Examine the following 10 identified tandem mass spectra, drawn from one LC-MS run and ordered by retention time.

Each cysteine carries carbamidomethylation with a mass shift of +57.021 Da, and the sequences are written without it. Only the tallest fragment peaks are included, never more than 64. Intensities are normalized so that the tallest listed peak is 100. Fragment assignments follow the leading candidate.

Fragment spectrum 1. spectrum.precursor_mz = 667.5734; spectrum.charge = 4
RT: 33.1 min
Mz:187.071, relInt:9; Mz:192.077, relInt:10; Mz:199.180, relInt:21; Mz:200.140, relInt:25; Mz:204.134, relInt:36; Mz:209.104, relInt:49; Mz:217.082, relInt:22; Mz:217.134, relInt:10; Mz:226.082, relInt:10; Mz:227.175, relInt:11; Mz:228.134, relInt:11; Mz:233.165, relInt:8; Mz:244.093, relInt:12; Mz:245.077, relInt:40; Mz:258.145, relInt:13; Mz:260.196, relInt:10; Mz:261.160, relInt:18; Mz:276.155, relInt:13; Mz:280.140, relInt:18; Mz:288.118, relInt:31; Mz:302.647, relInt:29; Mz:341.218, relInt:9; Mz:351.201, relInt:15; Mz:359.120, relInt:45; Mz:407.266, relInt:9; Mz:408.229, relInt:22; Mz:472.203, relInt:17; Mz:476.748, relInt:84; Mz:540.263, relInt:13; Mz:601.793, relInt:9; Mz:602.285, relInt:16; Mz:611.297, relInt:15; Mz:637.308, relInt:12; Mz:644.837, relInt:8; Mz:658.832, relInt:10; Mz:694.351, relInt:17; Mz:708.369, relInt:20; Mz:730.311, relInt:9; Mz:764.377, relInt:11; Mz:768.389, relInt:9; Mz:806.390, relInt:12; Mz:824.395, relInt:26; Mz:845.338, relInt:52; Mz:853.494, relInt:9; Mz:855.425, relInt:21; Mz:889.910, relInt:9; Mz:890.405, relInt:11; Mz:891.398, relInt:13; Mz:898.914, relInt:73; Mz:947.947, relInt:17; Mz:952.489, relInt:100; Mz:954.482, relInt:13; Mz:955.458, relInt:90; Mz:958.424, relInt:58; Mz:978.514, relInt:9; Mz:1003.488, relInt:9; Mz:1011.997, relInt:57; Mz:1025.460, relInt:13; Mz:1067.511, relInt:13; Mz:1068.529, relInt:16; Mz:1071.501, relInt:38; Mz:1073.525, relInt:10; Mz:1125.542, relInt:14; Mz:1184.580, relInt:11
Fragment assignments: 187.071 internal AD, 199.180 internal LL-28, 200.140 internal NL-28, 217.082 internal DE-28, 226.082 internal EN-18, 227.175 internal LL, 228.134 internal NL, 244.093 internal EN, 245.077 internal DE, 258.145 y2-18, 276.155 y2, 288.118 b3, 341.218 internal NLL, 359.120 internal DEN, 472.203 internal DENL, 476.748 y7^2, 637.308 y15^3, 708.369 y5, 855.425 y6, 889.910 y14-18^2, 890.405 y14-17^2, 898.914 y14^2, 952.489 y7, 955.458 y15^2, 1003.488 y16-17^2, 1011.997 y16^2, 1067.511 y8, 1068.529 y17^2
Best candidate: TADENLLLSNQREDDPFFREEK isolated at M+1, firm, 98%
Monoisotopic mass: 2665.2620 Da; Cleavages seen: 10 of 21; Residues the ladder does not order: T1-D3, E4-N5, S9-D14, F18-E20, E21-K22

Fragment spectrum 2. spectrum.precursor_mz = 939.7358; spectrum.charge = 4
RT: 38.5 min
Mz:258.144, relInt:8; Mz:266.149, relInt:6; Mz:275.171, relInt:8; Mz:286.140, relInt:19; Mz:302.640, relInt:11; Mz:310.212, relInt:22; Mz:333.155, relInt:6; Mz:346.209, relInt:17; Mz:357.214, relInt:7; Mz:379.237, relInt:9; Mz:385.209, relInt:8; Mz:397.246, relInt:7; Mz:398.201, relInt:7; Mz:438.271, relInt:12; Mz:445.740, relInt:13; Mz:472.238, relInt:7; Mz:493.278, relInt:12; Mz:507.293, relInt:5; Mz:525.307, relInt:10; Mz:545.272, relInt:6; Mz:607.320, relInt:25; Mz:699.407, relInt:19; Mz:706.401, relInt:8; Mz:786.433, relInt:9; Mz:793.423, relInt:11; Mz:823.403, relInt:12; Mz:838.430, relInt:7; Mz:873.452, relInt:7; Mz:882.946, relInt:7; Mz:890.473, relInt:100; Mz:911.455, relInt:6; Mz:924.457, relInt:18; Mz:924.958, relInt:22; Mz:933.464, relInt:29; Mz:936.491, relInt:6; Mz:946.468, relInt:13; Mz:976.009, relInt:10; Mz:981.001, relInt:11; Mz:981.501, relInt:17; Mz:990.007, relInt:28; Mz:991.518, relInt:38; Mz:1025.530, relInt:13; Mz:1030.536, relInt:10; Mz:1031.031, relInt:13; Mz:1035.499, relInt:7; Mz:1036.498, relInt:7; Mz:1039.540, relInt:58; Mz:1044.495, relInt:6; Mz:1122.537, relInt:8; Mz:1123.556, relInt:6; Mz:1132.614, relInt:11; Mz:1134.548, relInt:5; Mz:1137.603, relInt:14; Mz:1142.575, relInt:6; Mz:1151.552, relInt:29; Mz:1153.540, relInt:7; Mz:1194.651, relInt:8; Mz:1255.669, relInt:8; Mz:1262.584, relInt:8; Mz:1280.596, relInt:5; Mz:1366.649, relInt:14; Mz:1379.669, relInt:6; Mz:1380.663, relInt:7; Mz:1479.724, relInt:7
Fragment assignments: 258.144 a3, 275.171 y2, 286.140 b3, 310.212 internal PVI, 333.155 internal NFA, 346.209 y3, 357.214 a4, 385.209 b4, 397.246 internal PVLS, 398.201 internal PSVN, 445.740 y8^2, 472.238 b5, 493.278 y4, 525.307 internal PVLSQ, 545.272 internal PSVNF, 607.320 y5, 699.407 b7, 786.433 b8, 793.423 y7, 838.430 y15^2, 873.452 y8-17, 882.946 b18^2, 890.473 y8, 924.457 b19-18^2, 924.958 b19-17^2, 933.464 b19^2, 936.491 y27^3, 946.468 b9, 981.001 b20-18^2, 981.501 b20-17^2, 990.007 b20^2, 991.518 y9, 1030.536 b21-18^2, 1031.031 b21-17^2, 1039.540 b21^2, 1137.603 b23^2, 1142.575 b11, 1151.552 y10, 1255.669 b12, 1262.584 y11-17, 1366.649 y12, 1479.724 y13
Best candidate: GLDVSKVSCPVIGGHSGNTIVPVLSQCTPSVNFAQK isolated at M+3, firm, 99%
Monoisotopic mass: 3751.9026 Da; Cleavages seen: 22 of 35; Residues the ladder does not order: G1-D3, K6-V7, P10-V11, G13-N18, P22-V23, S25-Q26, S30-V31, Q35-K36

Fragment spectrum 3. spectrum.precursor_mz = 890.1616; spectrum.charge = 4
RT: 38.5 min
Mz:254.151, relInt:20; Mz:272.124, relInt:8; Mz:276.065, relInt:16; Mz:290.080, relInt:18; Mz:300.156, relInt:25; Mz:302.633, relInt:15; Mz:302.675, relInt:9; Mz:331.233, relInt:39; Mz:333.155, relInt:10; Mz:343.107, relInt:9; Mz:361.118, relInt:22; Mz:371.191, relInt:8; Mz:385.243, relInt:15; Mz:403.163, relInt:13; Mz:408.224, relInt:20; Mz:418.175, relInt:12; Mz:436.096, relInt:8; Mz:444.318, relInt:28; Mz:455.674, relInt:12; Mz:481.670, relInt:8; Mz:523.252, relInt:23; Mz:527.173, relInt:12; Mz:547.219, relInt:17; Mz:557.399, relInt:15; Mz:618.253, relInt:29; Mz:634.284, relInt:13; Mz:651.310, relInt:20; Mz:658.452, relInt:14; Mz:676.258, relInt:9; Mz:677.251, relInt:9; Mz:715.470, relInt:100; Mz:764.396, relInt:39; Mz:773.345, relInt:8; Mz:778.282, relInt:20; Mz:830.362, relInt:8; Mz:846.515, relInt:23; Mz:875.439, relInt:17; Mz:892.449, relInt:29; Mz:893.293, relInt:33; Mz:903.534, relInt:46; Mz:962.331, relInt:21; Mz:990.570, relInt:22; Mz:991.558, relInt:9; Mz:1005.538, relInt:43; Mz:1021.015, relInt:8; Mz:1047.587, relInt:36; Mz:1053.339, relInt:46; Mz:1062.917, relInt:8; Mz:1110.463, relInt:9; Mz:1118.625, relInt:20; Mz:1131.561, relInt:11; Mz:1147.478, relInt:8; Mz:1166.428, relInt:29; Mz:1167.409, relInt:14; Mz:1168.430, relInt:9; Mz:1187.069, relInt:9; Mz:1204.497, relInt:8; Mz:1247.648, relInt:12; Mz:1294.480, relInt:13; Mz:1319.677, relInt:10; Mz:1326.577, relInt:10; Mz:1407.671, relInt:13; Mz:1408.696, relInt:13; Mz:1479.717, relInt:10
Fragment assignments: 276.065 internal CD, 290.080 internal EC, 331.233 y3, 333.155 internal QGF, 343.107 internal CEA-18, 361.118 internal CEA, 385.243 internal GTLL, 418.175 b3, 436.096 internal CDC, 444.318 y4, 527.173 b8^2, 547.219 b4, 557.399 y5, 618.253 b5, 658.452 y6, 676.258 b11^2, 715.470 y7, 778.282 b6, 846.515 y8, 903.534 y9, 990.570 y10, 1021.015 y21-17^2, 1047.587 y11, 1053.339 b8, 1110.463 b18-17^2, 1131.561 y23^2, 1147.478 b19^2, 1166.428 b9, 1187.069 y24-17^2, 1204.497 b21^2, 1294.480 b10, 1319.677 y15
Best candidate: KECEACDCLQGFQLCHSLGGGTGSGMGTLLIAK isolated at M+2, firm, 99%
Monoisotopic mass: 3554.6085 Da; Cleavages seen: 20 of 32; Residues the ladder does not order: K1-C3, D7-C8, F12-L18, I31-K33

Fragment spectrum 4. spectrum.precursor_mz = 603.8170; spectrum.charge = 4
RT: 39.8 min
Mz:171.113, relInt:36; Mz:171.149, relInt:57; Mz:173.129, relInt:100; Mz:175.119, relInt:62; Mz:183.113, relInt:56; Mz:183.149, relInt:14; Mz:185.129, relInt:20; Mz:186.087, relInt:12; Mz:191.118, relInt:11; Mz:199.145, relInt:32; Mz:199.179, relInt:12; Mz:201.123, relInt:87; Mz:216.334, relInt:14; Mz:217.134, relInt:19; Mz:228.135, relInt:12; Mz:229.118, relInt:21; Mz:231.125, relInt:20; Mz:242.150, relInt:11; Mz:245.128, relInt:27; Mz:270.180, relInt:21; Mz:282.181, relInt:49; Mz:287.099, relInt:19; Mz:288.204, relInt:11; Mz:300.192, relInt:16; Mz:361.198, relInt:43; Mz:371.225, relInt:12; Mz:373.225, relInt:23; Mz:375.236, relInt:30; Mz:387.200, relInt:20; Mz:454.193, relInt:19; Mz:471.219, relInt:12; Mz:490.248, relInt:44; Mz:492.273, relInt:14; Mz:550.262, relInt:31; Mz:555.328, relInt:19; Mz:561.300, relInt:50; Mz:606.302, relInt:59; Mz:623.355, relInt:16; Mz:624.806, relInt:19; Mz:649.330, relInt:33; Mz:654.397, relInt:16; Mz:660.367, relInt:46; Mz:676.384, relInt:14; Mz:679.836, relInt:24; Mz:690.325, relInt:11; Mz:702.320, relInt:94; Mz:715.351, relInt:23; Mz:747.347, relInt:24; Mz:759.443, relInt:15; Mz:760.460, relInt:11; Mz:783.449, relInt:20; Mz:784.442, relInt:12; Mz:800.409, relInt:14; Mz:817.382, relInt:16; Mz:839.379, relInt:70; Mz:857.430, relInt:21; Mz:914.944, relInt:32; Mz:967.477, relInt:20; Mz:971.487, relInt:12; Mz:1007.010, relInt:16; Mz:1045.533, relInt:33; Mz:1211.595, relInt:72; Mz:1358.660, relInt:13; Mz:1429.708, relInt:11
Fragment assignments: 171.113 internal VA, 171.149 internal VV-28, 173.129 a2, 175.119 y1, 183.113 b2-18, 185.129 internal AI, 199.145 internal VV, 201.123 b2, 217.134 internal FP-28, 229.118 internal ID, 242.150 internal GLA, 245.128 internal FP, 270.180 internal VVA, 282.181 b3-18, 287.099 internal DNG, 300.192 b3, 361.198 y2, 373.225 internal PFK, 606.302 y9^2, 679.836 y10^2, 702.320 y5, 715.351 y11^2, 800.409 y13^2, 839.379 y6, 857.430 y14^2, 914.944 y15^2, 967.477 y7, 971.487 y16^2, 1007.010 y17^2, 1211.595 y9, 1358.660 y10, 1429.708 y11
Best candidate: VTVVAIDNGLAFPFKHPDEWR isolated at M+1, firm, 99%
Monoisotopic mass: 2410.2434 Da; Cleavages seen: 15 of 20; Residues the ladder does not order: V1-T2, G9-L10, P13-F14, P17-E19

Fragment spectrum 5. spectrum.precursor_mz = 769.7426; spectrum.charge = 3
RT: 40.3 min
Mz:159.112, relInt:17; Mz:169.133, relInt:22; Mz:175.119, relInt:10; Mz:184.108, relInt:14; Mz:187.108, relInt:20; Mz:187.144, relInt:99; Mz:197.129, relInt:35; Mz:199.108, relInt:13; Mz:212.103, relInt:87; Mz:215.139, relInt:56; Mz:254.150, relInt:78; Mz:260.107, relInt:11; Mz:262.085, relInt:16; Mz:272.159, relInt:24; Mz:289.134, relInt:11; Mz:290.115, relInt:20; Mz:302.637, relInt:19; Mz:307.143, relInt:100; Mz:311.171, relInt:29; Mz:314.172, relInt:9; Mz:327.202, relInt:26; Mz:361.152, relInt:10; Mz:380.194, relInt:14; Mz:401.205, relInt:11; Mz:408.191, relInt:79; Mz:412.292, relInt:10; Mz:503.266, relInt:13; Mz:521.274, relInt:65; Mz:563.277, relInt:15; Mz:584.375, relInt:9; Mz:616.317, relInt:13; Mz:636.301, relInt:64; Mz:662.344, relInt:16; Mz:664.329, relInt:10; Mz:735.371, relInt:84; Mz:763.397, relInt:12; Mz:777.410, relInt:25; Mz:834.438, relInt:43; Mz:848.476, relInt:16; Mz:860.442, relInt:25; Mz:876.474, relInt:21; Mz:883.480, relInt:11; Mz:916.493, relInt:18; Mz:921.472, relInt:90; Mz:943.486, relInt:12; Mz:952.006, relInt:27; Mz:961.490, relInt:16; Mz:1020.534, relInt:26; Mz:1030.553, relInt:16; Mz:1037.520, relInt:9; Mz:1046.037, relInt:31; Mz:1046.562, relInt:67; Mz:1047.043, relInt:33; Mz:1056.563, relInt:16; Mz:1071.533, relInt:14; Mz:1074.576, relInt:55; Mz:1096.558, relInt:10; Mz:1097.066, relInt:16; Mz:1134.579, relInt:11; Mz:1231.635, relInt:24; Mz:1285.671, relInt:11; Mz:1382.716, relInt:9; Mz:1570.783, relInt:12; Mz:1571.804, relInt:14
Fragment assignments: 159.112 internal VS-28, 184.108 internal PN-28, 187.108 internal VS, 187.144 a2, 197.129 b2-18, 199.108 internal PT, 212.103 internal PN, 215.139 b2, 254.150 b3-18, 260.107 internal GMA, 262.085 internal TC, 272.159 b3, 289.134 y2-18, 290.115 y2-17, 307.143 y2, 311.171 internal PNV, 314.172 internal VVD, 361.152 internal TGMA, 401.205 internal SVVD, 408.191 y3, 503.266 y4-18, 521.274 y4, 616.317 y11^2, 636.301 y5, 735.371 y6, 763.397 precursor-17^3, 777.410 b7, 834.438 y7, 848.476 a8, 876.474 b8, 916.493 y16^2, 921.472 y8, 943.486 y17-17^2, 952.006 y17^2, 1020.534 y9, 1037.520 y19-17^2, 1046.037 y19^2, 1056.563 b10-18, 1071.533 b20-17^2, 1074.576 b10, 1096.558 y20^2, 1097.066 y20^2 13C, 1134.579 y10, 1231.635 y11, 1285.671 b12
Best candidate: LTGMAFRVPTPNVSVVDLTCK isolated at M+2, firm, 99%
Monoisotopic mass: 2304.1970 Da; Cleavages seen: 17 of 20; Residues the ladder does not order: F6-R7, P9-T10, C20-K21

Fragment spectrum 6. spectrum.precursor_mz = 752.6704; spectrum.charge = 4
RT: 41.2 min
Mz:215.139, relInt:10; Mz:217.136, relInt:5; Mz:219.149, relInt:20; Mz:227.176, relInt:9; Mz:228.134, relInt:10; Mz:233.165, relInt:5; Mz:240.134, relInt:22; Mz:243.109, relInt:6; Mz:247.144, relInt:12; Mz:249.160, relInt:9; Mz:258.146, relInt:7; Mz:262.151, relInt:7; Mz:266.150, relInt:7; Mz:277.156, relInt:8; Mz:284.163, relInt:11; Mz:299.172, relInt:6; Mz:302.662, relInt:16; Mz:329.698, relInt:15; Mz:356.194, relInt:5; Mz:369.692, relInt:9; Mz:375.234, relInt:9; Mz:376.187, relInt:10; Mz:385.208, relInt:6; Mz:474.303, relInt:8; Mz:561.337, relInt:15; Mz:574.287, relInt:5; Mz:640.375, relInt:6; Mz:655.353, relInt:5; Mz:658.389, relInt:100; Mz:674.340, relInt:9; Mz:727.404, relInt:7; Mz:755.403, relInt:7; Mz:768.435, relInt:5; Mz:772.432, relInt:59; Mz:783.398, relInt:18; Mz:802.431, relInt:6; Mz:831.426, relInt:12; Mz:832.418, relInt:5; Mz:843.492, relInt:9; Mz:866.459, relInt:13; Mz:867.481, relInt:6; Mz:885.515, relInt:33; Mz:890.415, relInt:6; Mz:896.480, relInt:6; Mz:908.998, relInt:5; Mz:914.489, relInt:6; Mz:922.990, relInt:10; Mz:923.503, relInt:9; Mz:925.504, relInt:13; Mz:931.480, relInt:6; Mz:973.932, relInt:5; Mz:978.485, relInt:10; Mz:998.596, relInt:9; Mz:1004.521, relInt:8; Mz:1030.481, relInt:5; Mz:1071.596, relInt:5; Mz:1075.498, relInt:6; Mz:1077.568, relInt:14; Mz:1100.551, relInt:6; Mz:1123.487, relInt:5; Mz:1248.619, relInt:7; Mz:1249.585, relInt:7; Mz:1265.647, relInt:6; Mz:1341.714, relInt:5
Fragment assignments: 219.149 a2, 227.176 internal LL, 228.134 internal IN, 240.134 internal EK-18, 243.109 internal NAG, 247.144 b2, 249.160 internal IY-28, 258.146 internal EK, 262.151 y2, 266.150 internal PSV-18, 277.156 internal IY, 284.163 internal PSV, 299.172 internal INA, 329.698 y6^2, 356.194 internal INAG, 375.234 y3, 376.187 b3, 474.303 y4, 561.337 y5, 574.287 internal PTEFV, 640.375 y6-18, 658.389 y6, 755.403 y7-17, 772.432 y7, 802.431 b14^2, 831.426 b7, 866.459 b16^2, 885.515 y8, 914.489 b17-17^2, 922.990 b17^2, 978.485 b8, 998.596 y9, 1004.521 b18^2, 1077.568 b9, 1248.619 b11
Best candidate: FVEKPTEFVGNKINAGIYLLNPSVISR isolated at M+2, firm, 99%
Monoisotopic mass: 3004.6386 Da; Cleavages seen: 17 of 26; Residues the ladder does not order: F1-V2, K4-E7, G10-N11, K12-N14, A15-G16, S26-R27

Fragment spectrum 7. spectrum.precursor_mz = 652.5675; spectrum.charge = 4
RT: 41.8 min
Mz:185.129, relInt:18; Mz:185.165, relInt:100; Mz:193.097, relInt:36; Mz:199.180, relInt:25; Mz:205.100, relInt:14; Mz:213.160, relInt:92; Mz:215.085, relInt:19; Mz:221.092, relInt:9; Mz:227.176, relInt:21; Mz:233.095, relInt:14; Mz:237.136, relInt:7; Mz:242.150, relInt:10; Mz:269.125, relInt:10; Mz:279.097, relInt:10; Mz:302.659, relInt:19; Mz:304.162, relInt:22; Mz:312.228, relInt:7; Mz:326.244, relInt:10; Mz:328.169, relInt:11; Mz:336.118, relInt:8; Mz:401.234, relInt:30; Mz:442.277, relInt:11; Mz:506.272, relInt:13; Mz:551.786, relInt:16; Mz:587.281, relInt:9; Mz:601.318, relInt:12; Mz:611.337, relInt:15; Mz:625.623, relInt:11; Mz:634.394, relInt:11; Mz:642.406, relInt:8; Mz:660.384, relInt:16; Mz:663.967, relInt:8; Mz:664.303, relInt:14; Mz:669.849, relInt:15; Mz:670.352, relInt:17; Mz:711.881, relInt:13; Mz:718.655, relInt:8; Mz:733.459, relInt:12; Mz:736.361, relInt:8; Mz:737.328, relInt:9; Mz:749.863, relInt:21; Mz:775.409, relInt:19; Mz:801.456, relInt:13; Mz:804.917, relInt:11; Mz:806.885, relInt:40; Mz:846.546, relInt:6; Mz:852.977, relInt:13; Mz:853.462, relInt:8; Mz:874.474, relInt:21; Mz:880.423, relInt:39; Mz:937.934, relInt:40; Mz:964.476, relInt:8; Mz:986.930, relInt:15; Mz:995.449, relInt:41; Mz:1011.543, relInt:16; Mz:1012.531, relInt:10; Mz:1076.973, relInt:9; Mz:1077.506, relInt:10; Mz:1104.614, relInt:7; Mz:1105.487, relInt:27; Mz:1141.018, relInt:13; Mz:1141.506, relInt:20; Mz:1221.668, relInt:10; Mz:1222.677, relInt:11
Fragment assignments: 185.129 internal IA, 185.165 a2, 193.097 internal GY-28, 199.180 internal LI-28, 213.160 b2, 221.092 internal GY, 227.176 internal LI, 237.136 internal HV, 242.150 internal IAG, 279.097 internal YD, 304.162 y2, 326.244 b3, 336.118 internal GYD, 401.234 y6^2, 551.786 y8^2, 587.281 y13^3, 601.318 y9^2, 625.623 y14^3, 663.967 y15^3, 664.303 y15^3 13C, 669.849 y10^2, 670.352 y10^2 13C, 737.328 y17^3, 749.863 y11^2, 801.456 y6, 806.885 y12^2, 880.423 y13^2, 937.934 y14^2, 986.930 y15-17^2, 995.449 y15^2, 1076.973 y16^2, 1105.487 y17^2, 1141.018 y18^2
Best candidate: VLIAGYDDFNCHVWDVLREER isolated at M+1, firm, 99%
Monoisotopic mass: 2605.2384 Da; Cleavages seen: 14 of 20; Residues the ladder does not order: V1-L2, W14-D15, V16-E19, E20-R21

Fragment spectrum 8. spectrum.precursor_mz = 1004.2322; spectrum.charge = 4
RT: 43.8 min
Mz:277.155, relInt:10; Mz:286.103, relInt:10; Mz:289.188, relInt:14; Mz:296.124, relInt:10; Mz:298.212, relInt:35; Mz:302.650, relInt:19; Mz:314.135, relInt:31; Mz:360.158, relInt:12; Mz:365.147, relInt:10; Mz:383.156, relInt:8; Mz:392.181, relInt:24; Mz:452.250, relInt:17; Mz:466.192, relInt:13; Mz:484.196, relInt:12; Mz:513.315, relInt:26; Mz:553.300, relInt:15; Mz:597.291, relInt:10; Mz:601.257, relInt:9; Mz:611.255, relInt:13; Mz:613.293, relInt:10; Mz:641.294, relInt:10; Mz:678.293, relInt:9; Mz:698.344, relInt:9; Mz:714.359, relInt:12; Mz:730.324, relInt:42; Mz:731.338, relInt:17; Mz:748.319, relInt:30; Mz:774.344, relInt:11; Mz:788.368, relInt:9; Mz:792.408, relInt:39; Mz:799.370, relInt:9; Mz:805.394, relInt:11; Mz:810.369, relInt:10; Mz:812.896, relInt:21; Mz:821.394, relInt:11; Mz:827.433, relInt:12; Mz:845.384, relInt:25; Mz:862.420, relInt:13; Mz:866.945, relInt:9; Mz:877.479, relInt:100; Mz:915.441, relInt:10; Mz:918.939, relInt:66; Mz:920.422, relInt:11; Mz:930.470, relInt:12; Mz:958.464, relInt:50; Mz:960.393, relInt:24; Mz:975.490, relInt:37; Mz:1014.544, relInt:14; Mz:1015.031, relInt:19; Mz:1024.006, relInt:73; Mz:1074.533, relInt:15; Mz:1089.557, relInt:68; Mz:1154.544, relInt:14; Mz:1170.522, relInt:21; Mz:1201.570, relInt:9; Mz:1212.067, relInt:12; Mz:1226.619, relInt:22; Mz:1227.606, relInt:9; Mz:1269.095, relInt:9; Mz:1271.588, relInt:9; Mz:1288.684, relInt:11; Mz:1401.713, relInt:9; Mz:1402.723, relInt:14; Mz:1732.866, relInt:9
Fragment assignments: 277.155 y5^2, 289.188 y3, 296.124 internal PES-18, 298.212 b3, 314.135 internal PES, 360.158 internal LMD, 452.250 y4, 553.300 y5, 611.255 internal PDFGGH, 641.294 b6-17, 788.368 b7-17, 805.394 b7, 812.896 y15^2, 845.384 b8-17, 862.420 b8, 877.479 y8, 918.939 y17^2, 958.464 b9-17, 975.490 b9, 1024.006 y19^2, 1074.533 y20^2, 1089.557 y10, 1154.544 y21^2, 1212.067 y22^2, 1226.619 y11, 1271.588 b12-17
Best candidate: ALLMDNFGLPESSTLDCTPLPDFGGHHPDPNLTYAAK isolated at M+2, good, 90%
Monoisotopic mass: 4010.8819 Da; Cleavages seen: 16 of 36; Residues the ladder does not order: A1-L3, M4-F7, P10-L15, P19-L20, P21-D22, F23-H26, P28-D29, P30-L32, A35-K37

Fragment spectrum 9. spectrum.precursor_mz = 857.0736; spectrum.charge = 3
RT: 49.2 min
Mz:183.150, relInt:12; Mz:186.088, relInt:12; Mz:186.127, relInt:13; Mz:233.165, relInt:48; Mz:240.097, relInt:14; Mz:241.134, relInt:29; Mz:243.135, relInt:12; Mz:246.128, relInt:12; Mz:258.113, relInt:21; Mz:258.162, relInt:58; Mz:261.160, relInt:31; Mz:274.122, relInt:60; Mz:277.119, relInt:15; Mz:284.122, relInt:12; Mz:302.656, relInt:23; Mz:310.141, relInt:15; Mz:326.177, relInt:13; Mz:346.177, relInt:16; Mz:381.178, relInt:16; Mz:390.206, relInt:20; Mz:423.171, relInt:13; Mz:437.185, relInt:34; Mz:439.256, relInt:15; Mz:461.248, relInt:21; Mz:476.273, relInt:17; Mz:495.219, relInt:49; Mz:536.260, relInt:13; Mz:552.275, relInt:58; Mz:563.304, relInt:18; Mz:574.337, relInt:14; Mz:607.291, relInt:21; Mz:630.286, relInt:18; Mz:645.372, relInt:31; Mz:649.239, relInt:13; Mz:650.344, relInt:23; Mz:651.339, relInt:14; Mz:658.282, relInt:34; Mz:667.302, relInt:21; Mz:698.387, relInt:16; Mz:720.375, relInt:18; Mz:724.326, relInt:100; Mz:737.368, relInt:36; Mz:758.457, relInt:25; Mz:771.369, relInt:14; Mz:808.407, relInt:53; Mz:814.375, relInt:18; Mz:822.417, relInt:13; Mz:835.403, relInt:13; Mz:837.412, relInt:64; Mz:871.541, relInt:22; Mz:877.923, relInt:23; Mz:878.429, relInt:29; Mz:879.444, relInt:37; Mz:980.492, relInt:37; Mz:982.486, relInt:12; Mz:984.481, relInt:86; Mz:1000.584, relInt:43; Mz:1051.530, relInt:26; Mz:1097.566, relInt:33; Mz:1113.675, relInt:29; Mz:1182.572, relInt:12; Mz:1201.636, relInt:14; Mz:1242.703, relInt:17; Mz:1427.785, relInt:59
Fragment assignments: 233.165 a2, 261.160 b2, 284.122 internal PDA, 310.141 internal PPD, 381.178 internal PPDA, 390.206 b3, 495.219 internal PPDAN, 552.275 y4, 658.282 internal PPDANY, 667.302 b6, 724.326 y6, 814.375 b7, 837.412 y7, 877.923 y15^2, 878.429 y15^2 13C, 984.481 y8, 1097.566 y9
Best candidate: LFEYGGFPPDANYLFLGDYVDR isolated at M+1, good, 90%
Monoisotopic mass: 2567.2009 Da; Cleavages seen: 9 of 21; Residues the ladder does not order: L1-F2, Y4-G6, P8-Y13, G17-D18, Y19-R22

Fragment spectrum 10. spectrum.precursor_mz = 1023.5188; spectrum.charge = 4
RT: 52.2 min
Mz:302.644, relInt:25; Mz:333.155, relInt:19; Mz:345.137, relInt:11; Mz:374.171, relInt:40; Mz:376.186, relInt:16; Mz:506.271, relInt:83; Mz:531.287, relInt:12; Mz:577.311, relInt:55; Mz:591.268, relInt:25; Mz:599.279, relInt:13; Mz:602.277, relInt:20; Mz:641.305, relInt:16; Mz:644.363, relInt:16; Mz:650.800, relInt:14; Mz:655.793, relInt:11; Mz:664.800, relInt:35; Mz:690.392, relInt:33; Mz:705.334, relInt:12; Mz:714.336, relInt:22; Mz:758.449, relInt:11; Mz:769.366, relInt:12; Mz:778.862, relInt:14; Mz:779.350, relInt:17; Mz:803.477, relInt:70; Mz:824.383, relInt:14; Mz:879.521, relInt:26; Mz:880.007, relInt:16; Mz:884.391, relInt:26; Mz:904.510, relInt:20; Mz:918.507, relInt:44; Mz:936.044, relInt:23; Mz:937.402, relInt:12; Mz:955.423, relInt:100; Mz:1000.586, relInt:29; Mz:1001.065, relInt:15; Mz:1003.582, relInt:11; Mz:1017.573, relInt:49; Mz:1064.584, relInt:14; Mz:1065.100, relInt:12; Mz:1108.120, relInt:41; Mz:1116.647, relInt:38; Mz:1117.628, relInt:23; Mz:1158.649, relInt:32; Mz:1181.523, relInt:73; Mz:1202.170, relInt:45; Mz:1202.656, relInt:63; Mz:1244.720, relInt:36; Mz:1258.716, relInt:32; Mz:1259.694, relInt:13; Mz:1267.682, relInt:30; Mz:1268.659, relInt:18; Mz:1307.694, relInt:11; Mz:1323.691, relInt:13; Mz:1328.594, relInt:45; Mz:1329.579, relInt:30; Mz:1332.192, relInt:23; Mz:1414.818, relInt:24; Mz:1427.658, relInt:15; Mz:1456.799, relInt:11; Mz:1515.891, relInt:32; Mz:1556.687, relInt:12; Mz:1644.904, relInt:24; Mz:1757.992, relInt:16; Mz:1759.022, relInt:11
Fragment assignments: 345.137 internal SQE, 374.171 internal PEF, 376.186 b7-18^2, 506.271 y4, 577.311 y5, 591.268 b11^2, 641.305 b6, 655.793 b12-18^2, 664.800 b12^2, 690.392 y6, 705.334 b13-18^2, 714.336 b13^2, 758.449 y14^2, 769.366 b7, 778.862 b14^2, 803.477 y7, 879.521 y16^2, 884.391 b8, 918.507 y8, 936.044 y17^2, 955.423 b9, 1000.586 y18^2, 1017.573 y9, 1108.120 y20^2, 1116.647 y10, 1158.649 y21^2, 1181.523 b11, 1202.170 y22^2, 1244.720 y11, 1267.682 y23^2, 1323.691 y24-17^2, 1328.594 b12, 1332.192 y24^2, 1414.818 y13, 1427.658 b13, 1515.891 y14, 1556.687 b14, 1644.904 y15, 1757.992 y16
Best candidate: MTASIHQDAPEFVEMSTSQEILETGIKVVDLLAPYAR isolated at M+1, firm, 99%
Monoisotopic mass: 4089.0439 Da; Cleavages seen: 25 of 36; Residues the ladder does not order: M1-H6, P10-E11, S18-Q19, G25-I26, P34-R37

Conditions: This one is from Echinococcus multilocularis. Sample conditions: material: metacestode vesicle tissue; method: nanoLC C18, Q Exactive, data-dependent label-free. Cleavage enzyme: trypsin. Fragmentation = HCD.